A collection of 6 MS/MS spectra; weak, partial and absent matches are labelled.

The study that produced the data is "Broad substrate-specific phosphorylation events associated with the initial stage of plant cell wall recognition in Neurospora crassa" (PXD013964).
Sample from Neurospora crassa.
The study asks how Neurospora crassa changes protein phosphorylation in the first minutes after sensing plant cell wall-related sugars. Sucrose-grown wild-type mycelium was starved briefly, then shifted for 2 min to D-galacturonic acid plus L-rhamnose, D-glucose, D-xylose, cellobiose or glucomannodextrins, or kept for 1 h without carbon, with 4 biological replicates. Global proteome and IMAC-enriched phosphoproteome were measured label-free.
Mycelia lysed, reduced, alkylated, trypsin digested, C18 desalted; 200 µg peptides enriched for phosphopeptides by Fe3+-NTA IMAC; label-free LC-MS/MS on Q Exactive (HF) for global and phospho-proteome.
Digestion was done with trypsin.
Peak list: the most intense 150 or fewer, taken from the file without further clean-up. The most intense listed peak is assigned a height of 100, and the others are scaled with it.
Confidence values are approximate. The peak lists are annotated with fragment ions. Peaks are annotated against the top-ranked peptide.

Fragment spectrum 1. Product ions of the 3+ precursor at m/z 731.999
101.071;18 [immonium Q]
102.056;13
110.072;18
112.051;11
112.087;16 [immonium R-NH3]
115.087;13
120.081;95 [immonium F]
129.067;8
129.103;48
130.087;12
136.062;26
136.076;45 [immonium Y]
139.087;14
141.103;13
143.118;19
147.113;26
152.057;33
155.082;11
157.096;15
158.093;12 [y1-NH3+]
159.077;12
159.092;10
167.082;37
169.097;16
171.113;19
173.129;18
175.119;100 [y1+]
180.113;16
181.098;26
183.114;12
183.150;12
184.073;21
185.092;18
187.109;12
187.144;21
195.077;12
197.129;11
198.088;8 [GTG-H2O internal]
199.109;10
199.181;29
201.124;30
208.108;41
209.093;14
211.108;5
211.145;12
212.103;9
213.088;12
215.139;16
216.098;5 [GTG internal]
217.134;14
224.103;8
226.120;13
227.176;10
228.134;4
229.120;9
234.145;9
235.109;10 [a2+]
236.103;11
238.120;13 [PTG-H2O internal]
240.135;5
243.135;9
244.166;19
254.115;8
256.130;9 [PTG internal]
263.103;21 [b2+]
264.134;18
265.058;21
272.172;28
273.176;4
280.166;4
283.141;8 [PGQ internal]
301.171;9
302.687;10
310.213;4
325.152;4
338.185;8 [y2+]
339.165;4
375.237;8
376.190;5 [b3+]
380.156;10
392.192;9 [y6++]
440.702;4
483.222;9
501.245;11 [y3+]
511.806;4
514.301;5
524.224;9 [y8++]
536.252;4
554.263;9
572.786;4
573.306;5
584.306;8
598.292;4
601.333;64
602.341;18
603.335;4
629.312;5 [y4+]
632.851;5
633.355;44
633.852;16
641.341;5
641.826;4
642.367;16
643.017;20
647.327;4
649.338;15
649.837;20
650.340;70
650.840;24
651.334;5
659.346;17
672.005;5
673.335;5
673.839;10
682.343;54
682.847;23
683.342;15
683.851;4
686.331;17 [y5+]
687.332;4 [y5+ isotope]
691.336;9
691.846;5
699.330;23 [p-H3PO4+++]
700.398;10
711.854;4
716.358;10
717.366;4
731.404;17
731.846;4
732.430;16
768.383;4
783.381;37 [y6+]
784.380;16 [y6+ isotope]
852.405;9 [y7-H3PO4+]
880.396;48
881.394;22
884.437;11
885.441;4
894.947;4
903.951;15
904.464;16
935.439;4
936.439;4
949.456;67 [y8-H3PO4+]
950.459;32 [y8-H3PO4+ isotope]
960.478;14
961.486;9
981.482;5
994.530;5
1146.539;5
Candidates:
  FDLSPTGTGSALPS(ph)PGQYYR (prob. 90%)
PTMs: phosphorylation on S14
Intensity explained: 26%
Bond coverage: 9 of 19
Protein match: DH domain-containing protein (NCU10282, A7UW66)
Order not fixed by the main ion series: F1-D2, S4-L12, P13-S14

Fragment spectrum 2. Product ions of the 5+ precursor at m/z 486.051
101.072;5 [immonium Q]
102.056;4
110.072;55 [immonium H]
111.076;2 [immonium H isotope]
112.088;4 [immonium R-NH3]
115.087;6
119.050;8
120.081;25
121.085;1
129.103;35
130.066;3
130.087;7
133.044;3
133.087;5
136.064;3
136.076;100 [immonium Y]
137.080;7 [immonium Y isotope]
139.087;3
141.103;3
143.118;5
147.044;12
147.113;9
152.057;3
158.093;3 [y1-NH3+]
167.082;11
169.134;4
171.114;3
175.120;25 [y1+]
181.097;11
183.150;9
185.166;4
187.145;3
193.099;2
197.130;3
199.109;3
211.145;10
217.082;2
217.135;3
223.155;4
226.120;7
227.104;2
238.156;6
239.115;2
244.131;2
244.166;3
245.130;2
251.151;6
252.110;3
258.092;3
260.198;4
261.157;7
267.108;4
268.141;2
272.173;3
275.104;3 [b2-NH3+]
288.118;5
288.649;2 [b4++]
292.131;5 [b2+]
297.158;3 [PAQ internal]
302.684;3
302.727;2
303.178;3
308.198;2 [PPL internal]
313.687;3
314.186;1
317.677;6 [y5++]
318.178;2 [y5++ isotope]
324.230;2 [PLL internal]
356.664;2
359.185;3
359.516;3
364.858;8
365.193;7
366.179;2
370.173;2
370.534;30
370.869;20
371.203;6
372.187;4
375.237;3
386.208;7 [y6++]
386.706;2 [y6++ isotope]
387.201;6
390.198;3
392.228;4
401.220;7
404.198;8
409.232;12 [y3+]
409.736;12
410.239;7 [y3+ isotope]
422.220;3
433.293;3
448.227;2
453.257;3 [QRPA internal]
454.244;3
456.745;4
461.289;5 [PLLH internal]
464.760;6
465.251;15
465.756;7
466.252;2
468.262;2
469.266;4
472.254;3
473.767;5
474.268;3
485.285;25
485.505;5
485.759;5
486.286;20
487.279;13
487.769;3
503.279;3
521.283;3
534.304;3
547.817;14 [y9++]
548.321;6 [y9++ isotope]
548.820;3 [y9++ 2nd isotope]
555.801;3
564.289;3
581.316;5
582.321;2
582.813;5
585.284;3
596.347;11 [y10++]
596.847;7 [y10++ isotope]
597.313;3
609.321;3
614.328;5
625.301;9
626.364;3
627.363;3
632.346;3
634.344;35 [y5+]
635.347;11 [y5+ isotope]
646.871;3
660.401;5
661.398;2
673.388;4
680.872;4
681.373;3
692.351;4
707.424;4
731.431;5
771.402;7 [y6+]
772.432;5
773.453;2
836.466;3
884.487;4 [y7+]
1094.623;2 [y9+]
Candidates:
  YQQRPAQVS(ph)PPPLLHPQPHR (prob. 90%)
PTMs: phosphorylation on S9
Intensity explained: 36%
Bond coverage: 9 of 19
Protein match: UPF0132 domain-containing protein (NCU04413, Q7RZ61)
Order not fixed by the main ion series: Y1-Q2, Q3-R4, P5-P10, P12-L13, P16-Q17, P18-H19

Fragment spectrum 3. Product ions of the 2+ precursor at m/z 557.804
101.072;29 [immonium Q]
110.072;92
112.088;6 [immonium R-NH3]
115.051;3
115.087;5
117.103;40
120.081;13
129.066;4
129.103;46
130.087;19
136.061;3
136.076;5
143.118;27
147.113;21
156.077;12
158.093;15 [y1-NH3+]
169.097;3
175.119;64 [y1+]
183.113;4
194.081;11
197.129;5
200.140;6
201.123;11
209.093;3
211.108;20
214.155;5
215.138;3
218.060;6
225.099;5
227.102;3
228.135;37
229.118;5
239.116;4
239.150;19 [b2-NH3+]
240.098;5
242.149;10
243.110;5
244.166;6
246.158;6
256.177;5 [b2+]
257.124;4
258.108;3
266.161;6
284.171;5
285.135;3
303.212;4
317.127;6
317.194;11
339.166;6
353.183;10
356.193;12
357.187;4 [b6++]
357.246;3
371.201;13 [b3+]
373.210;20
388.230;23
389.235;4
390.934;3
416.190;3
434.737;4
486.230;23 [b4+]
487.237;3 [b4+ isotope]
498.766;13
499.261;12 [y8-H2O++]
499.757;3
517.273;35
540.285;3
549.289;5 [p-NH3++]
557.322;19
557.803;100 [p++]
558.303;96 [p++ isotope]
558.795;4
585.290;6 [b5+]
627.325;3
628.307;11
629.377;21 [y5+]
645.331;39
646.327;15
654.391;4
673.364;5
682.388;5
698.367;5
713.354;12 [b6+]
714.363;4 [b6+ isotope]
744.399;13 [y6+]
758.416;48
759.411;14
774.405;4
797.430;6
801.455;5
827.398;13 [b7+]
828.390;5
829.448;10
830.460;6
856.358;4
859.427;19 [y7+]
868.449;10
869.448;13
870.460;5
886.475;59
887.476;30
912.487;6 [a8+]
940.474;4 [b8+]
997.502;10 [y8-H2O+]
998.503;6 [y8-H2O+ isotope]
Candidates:
  VRDDVQNLR (prob. 95%)
PTMs: none
Intensity explained: 34%
Bond coverage: 7 of 8
Protein match: Peroxisomal membrane protein PEX14 (pex14, Q1K602)
Order not fixed by the main ion series: V1-R2
Further peaks fit a co-eluting peptide: VQQLQEAAAR/2 at m/z 557.30, with b2+ 228.135, y2+ 246.158, y3+ 317.194, b3+ 356.193, y4+ 388.230, y5+ 517.273, y6+ 645.331, y7+ 758.416, b8+ 868.449, y8+ 886.475

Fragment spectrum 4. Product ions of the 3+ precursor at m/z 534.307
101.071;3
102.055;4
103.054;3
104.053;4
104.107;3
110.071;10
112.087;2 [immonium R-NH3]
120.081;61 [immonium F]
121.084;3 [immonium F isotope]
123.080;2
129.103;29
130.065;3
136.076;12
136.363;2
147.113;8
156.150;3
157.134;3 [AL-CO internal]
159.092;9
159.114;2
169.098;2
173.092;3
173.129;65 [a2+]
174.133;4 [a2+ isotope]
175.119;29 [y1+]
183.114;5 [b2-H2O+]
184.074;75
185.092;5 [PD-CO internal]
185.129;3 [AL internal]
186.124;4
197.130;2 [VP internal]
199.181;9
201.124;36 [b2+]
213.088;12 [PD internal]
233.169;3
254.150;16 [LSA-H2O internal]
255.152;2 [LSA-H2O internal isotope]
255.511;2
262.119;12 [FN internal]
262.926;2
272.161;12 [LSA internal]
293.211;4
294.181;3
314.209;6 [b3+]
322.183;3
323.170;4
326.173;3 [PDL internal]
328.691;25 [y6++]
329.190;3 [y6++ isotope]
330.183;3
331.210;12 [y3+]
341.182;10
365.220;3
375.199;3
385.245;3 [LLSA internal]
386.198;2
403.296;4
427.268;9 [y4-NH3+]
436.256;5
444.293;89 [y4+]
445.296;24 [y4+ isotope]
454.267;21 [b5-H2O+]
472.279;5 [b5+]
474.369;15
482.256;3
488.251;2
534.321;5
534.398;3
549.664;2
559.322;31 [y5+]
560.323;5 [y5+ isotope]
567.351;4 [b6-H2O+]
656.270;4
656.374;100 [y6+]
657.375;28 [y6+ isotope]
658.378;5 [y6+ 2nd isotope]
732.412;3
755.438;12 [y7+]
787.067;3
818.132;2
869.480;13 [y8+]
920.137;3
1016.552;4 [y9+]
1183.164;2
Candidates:
  SLLSALFNVPDLGVR (prob. 99%)
PTMs: none
Intensity explained: 70%
Bond coverage: 11 of 14
Protein match: Mitochondrial fusion and transport protein Ugo1 (NCU07793, Q1K636)
Order not fixed by the main ion series: S1-L2, S4-A5, G13-V14

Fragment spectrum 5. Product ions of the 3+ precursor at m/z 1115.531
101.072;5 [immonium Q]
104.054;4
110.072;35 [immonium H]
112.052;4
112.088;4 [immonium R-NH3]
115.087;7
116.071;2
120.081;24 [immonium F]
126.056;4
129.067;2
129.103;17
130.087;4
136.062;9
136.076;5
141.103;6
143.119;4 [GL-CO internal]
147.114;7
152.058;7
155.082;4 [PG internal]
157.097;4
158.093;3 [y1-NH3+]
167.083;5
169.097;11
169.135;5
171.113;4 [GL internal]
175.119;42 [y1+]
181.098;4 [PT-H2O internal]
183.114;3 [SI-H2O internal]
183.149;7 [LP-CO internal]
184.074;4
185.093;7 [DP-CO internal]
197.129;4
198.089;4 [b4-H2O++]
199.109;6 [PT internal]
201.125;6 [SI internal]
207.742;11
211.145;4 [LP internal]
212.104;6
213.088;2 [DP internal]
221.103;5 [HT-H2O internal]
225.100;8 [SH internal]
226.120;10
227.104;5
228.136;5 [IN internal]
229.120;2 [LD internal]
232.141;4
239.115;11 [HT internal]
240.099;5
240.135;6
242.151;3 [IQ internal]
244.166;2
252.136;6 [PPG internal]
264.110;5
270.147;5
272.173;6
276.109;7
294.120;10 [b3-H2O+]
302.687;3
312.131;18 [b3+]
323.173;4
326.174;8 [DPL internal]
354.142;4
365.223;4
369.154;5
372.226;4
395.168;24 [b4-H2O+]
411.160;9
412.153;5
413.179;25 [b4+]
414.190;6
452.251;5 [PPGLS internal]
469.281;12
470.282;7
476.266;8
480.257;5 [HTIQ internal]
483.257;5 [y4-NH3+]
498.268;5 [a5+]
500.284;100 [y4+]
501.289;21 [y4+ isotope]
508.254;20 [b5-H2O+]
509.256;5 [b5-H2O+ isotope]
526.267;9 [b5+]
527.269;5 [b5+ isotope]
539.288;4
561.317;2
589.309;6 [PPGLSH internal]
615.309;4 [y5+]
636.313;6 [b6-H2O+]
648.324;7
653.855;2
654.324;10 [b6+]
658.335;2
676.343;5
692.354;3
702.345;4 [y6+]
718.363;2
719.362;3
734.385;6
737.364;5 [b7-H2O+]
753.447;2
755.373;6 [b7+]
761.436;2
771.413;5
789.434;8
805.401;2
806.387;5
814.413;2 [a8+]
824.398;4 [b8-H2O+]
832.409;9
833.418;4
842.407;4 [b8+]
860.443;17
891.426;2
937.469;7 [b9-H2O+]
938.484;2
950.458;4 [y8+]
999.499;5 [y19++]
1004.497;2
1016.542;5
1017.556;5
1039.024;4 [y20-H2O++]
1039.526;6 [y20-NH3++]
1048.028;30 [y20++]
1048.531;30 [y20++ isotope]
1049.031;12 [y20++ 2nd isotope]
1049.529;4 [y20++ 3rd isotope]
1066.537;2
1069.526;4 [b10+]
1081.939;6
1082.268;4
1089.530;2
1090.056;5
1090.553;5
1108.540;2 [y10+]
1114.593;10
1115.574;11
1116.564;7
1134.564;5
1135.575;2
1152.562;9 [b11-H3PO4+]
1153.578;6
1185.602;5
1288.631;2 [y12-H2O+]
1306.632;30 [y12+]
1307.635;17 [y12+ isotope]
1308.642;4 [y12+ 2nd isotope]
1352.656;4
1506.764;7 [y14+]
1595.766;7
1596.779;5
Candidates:
  SSHTIQTSINT(ph)PPGLSHSLPTSATFSDPLDR (prob. 75%)
  SSHTIQTS(ph)INTPPGLSHSLPTSATFSDPLDR (prob. 20%)
The peaks do not settle the modification site.
Protein match: Transcriptional regulatory protein pro1 (adv-1, Q9P326)

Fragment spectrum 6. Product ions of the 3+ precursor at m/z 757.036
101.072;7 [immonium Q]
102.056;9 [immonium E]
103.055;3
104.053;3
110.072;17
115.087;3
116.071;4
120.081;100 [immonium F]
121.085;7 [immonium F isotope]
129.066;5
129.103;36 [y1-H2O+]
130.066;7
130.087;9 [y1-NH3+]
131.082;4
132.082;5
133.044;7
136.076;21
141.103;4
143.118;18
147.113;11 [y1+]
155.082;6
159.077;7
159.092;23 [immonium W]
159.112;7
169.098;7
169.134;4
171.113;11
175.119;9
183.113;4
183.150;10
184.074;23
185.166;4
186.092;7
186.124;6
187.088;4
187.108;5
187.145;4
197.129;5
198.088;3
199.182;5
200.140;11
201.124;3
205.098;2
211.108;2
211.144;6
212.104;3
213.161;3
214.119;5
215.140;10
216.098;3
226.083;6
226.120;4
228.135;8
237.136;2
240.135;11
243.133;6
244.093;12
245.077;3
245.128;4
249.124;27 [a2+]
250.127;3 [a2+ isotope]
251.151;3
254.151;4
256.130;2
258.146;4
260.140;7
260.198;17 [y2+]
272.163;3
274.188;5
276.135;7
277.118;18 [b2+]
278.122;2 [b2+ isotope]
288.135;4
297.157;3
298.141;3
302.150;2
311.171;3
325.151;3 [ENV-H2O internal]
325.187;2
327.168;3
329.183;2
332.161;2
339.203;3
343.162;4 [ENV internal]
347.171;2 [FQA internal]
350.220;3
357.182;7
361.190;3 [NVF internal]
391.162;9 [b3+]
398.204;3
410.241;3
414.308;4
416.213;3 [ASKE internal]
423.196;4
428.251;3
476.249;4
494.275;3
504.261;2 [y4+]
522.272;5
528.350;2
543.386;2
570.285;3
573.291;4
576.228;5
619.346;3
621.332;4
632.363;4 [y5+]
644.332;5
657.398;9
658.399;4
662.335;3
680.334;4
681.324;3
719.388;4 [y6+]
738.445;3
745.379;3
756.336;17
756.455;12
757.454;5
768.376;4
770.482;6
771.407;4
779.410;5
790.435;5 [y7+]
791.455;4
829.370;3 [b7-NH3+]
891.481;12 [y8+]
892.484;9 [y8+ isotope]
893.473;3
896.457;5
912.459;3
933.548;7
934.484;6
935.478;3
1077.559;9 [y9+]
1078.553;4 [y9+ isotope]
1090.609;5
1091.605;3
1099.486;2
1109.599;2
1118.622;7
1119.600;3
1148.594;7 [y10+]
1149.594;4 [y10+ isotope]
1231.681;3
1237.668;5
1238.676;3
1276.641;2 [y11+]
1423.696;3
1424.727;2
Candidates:
  FENLENVFQAWTASKEDLK (prob. 90%)
PTMs: none
Intensity explained: 37%
Bond coverage: 12 of 18
Protein match: Putative cryptochrome DASH, mitochondrial (cry, Q7SI68)
Order not fixed by the main ion series: F1-E2, L4-F8, E16-D17